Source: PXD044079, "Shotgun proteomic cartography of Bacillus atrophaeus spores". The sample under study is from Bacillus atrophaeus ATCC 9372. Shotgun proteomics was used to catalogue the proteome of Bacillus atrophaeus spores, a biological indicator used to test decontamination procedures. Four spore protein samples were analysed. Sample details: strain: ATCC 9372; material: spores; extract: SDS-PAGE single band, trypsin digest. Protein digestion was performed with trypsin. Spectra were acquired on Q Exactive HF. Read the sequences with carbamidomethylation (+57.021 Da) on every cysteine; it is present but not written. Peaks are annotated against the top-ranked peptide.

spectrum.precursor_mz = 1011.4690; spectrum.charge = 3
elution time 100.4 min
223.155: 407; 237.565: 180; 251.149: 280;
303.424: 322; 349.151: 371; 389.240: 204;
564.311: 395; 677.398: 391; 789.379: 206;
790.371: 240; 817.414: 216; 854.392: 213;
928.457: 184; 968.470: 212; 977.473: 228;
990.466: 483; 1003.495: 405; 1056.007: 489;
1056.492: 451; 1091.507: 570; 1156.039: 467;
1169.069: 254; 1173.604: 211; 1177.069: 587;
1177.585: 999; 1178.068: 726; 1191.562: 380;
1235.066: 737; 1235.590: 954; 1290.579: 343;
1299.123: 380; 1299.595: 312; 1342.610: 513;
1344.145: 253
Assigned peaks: y3 +LEK at 389.240 | y7 at 817.414 | y9 +GE at 1003.495 | y19++ at 1056.007 | y21++ +EA at 1156.039 | y22++ +A at 1191.562 | y23++ +S at 1235.066 | y24++ +Q at 1299.123 | y25++ +S at 1342.610 | b3 +ANY at 349.151 | y8-H2O at 928.457 | y17-NH3++ at 968.470 | y24-NH3++ at 1290.579
Matches:
1. ANYSQSAEAGTEYSRTELAGEVEAELEK 0.90
Modifications: none
Mass error: -1.4 ppm
Share of listed intensity explained: 36%
Bond coverage: 9 of 27
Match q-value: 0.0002
Taxon: Bacillus atrophaeus